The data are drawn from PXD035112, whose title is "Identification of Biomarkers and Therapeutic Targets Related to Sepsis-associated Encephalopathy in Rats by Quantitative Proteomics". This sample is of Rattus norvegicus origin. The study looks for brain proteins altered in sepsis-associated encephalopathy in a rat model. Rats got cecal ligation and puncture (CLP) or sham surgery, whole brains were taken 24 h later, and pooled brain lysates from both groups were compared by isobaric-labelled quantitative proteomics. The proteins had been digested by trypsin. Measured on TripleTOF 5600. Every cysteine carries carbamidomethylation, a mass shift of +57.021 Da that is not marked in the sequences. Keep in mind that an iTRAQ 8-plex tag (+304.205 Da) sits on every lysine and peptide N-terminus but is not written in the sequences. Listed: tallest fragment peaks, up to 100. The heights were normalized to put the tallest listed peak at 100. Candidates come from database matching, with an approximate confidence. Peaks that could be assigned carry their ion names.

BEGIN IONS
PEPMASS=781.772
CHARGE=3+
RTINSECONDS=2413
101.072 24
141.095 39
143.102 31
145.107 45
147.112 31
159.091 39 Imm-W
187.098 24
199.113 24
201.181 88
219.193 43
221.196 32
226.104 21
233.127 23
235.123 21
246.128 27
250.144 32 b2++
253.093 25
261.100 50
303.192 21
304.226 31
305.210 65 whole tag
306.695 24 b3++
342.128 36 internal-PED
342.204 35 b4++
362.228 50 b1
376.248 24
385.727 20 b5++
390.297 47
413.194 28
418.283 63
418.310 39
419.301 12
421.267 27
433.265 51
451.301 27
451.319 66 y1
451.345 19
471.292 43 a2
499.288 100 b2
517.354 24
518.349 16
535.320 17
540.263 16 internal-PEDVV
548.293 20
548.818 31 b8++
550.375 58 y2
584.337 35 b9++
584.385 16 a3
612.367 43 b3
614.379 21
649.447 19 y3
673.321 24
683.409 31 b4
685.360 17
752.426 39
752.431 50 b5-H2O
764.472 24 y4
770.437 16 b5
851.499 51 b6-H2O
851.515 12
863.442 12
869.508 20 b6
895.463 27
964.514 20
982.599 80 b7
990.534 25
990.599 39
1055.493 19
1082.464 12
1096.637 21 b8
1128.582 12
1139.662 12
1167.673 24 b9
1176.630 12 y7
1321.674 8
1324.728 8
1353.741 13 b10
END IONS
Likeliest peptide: GHIASVLNAWPEDVVK
Posterior probability: 99%
Modified residues: only the fixed ones | Elemental formula: C93[13C]14H171N27[15N]2O29 | Theoretical neutral mass: 2342.3208 Da | Matched intensity: 45% | Bonds covered: 14 of 15 | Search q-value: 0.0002 | Stretches of unproven order: P11-E12